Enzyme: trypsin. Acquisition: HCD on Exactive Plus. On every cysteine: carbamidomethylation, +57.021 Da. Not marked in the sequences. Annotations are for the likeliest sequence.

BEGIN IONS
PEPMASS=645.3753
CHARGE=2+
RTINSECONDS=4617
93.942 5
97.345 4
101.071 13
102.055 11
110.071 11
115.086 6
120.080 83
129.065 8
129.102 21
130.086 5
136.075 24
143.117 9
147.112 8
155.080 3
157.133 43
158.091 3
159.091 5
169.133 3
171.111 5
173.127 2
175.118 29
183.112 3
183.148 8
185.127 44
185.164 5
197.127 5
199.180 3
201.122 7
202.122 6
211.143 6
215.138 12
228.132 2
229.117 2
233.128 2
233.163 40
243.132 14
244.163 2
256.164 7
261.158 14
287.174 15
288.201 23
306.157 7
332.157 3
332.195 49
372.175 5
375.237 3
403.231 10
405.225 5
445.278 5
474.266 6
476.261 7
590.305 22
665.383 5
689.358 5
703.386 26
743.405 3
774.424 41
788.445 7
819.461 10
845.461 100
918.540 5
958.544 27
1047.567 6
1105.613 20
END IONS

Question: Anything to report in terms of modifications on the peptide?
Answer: None to report.

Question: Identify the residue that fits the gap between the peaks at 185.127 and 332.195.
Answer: The observed gap, 147.068, agrees with the residue mass of phenylalanine (F), 147.068.

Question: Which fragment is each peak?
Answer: [(175.12, "y1"), (306.16, "y2"), (405.23, "y3"), (476.26, "y4"), (590.31, "y5"), (703.39, "y6"), (774.42, "y7"), (845.46, "y8"), (958.54, "y9"), (1105.61, "y10"), (185.13, "b2"), (332.20, "b3"), (445.28, "b4"), (158.09, "y1-NH3"), (157.13, "a2"), (143.12, "internal AV-CO"), (171.11, "internal AV"), (228.13, "internal LN"), (233.16, "internal IF-CO"), (256.16, "internal IAA"), (261.16, "internal IF"), (403.23, "internal FIAA"), (120.08, "imm(F)")]

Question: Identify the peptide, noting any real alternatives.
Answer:
  AIFIAALNAVMR (very high, 99%)

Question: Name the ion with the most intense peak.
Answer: The peak at m/z 845.461 belongs to y8, i.e. the last 8 residues (AALNAVMR), charge 1+.

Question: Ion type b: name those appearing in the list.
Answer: b2, b3 and b4.